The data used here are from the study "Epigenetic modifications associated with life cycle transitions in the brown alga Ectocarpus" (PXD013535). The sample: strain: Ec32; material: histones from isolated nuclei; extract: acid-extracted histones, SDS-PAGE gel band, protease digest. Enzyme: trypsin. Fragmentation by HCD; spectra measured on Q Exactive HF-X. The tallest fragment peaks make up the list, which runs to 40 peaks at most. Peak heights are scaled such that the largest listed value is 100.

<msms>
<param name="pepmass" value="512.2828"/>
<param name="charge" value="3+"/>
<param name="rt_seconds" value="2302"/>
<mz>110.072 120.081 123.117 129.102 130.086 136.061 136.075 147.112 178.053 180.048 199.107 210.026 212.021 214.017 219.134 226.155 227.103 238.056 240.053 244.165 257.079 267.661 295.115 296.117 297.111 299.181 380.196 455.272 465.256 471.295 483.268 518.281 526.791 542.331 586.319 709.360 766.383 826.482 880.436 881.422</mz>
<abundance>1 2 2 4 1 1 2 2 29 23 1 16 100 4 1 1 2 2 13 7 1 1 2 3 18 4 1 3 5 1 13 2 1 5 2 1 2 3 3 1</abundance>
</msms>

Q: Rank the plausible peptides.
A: RAAPSPQ[Deamidated]GNIANLPK
Conf.: good

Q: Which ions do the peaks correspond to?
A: y1 (147.11); y2 (244.17); y4 (471.30); y5 (542.33); y8 (826.48); y10++ (526.79); b3 (299.18); b5 (483.27); b7 (709.36); b8 (766.38); b9 (880.44); y1-H2O (129.10); y1-NH3 (130.09); y2-H2O (226.16); y10-NH3++ (518.28); b5-H2O (465.26); a5 (455.27)

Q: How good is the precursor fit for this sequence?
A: We calculate m/z 512.2827, so the error is +0.1 ppm.

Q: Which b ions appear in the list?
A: b3, b5, b7, b8 and b9.